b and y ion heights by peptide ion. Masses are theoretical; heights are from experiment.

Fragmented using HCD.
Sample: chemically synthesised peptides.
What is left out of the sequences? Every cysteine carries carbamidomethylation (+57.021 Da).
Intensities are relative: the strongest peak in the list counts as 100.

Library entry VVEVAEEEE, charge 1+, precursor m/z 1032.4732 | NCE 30
> [148.0604, 9] y1
> [199.1441, 36] b2
> [277.1030, 7] y2
> [328.1867, 100] b3
> [406.1456, 6] y3
> [427.2551, 27] b4
> [498.2922, 20] b5
> [535.1882, 4] y4
> [606.2253, 5] y5
> [627.3348, 14] b6
> [705.2938, 3] y6
> [756.3774, 7] b7
> [885.4200, 1] b8

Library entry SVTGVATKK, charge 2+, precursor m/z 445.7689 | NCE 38
> [147.1128, 25] y1
> [187.1077, 75] b2
> [273.6841, 2] y5++
> [275.2078, 50] y2
> [288.1554, 6] b3
> [302.1949, 4] y6++
> [345.1768, 3] b4
> [352.7187, 10] y7++
> [376.2554, 47] y3
> [447.2926, 59] y4
> [546.3610, 18] y5
> [603.3824, 50] y6
> [704.4301, 100] y7
> [803.4985, 1] y8

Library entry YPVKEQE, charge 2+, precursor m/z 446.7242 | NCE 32
> [148.0604, 18] y1
> [261.1234, 7] b2
> [276.1190, 6] y2
> [360.1918, 3] b3
> [365.1925, 100] y6++
> [405.1616, 4] y3
> [533.2566, 44] y4
> [632.3250, 43] y5
> [729.3777, 54] y6
> [745.3879, 2] b6